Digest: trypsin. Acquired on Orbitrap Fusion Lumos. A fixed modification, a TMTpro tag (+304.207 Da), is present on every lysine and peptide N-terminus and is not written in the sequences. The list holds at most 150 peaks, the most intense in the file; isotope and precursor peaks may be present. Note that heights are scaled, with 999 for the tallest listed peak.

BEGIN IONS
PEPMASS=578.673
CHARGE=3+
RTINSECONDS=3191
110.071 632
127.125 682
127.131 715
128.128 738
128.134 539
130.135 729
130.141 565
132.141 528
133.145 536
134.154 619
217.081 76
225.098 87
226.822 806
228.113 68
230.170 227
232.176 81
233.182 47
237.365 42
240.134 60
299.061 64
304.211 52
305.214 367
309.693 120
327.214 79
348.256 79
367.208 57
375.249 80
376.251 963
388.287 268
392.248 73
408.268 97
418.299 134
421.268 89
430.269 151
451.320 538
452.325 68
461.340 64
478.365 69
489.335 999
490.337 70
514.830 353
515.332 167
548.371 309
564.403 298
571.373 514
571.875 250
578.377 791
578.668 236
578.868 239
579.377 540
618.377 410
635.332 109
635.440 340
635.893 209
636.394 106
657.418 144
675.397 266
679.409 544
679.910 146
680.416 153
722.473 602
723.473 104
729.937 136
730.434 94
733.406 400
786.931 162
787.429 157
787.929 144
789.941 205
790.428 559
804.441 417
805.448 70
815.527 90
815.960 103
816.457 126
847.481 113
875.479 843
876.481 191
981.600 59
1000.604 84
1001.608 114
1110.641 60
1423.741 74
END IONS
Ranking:
- LQ[Deamidated]ADAAHSALK | strong, 90%
Modifications: deamidation on Q2 | Elemental formula: C64[13C]14H130N16[15N]4O23 | Theoretical neutral mass: 1732.9969 Da | Share of listed intensity explained: 50% | Bond coverage: 9 of 10 | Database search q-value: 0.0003
Assigned peaks: 875.48 b6; 128.13 reporter ion; 130.14 reporter ion; 127.13 reporter ion; 127.13 reporter ion; 110.07 imm(H); 134.15 reporter ion; 722.47 y4; 130.14 reporter ion; 128.13 reporter ion; 451.32 y1; 133.15 reporter ion; 132.14 reporter ion; 804.44 b5; 618.38 b3; 733.41 b4; 305.21 intact tag; 635.44 y3; 564.40 y2; 876.48 b6 iso1; 430.27 y5++; 418.30 b1; 1001.61 y7; 847.48 a6; 723.47 y4 iso1; 421.27 y5-H2O++; 805.45 b5 iso1; 452.33 y1 iso1